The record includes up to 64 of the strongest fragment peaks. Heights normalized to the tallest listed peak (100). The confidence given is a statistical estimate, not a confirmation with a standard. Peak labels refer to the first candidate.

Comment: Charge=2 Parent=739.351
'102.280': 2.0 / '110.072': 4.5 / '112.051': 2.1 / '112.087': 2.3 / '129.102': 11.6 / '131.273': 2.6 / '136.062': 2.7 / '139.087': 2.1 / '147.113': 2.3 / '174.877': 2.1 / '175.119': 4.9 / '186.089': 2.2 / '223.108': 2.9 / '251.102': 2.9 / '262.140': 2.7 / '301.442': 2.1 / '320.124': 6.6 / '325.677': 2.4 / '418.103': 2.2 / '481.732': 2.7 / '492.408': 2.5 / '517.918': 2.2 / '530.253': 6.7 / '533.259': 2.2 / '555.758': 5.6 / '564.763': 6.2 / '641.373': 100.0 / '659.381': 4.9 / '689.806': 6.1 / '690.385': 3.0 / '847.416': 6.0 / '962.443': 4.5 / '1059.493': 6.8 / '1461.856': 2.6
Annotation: none made
Rank 1: unidentified

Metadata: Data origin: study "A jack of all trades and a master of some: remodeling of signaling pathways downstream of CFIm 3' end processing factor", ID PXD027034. The analysed material came from Homo sapiens. Urea lysis, reduction and alkylation, Lys-C/trypsin digestion, C18 desalting, TMT 6-plex labelling, IMAC phosphopeptide enrichment; nano-LC C18 90 min gradient, Q Exactive HF, top-10 data-dependent acquisition. MS instrument: Q Exactive HF.